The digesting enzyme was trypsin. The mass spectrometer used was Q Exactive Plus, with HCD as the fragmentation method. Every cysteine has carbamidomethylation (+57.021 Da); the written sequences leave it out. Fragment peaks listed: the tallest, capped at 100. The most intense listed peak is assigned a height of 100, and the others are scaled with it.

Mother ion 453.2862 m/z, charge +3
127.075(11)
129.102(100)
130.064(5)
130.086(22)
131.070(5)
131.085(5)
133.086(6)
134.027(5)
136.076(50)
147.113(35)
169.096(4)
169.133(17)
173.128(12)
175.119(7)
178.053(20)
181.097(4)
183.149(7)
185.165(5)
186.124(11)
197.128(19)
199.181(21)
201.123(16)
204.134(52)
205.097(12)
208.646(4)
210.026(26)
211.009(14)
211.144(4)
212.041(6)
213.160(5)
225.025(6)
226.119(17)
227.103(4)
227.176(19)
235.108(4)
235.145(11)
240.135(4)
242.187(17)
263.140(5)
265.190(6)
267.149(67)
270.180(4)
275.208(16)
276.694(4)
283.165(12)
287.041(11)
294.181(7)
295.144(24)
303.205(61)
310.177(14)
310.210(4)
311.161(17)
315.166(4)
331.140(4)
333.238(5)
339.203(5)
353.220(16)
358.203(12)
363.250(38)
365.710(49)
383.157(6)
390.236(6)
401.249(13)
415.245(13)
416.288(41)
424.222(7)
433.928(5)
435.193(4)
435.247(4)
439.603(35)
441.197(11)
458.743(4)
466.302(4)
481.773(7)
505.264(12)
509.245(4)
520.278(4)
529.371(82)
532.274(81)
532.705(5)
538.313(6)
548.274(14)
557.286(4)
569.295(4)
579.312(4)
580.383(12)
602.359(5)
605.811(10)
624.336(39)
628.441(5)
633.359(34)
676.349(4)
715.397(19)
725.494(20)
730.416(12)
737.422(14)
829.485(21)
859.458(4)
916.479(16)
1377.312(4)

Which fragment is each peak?
147.113 (y1), 204.134 (y2), 303.205 (y3), 416.288 (y4), 208.646 (y4^2), 529.371 (y5), 265.190 (y5^2), 628.441 (y6), 725.494 (y7), 363.250 (y7^2), 242.187 (b2), 633.359 (b5), 730.416 (b6), 365.710 (b6^2), 829.485 (b7), 415.245 (b7^2), 129.102 (y1-H2O), 130.086 (y1-NH3), 186.124 (y2-H2O), 270.180 (int(IVG)), 310.210 (int(PVL)), 520.278 (int(KVYE)), 136.076 (immonium Y)

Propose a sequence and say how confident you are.
1. LKVYEPVLIVGK, high, 99%
Apparently also in the isolation window: FFFGGSPLDDKK [z=3] - 275.208 (y2), 295.144 (b2), 390.236 (y3), 505.264 (y4), 715.397 (y6), 859.458 (y8), 916.479 (y9)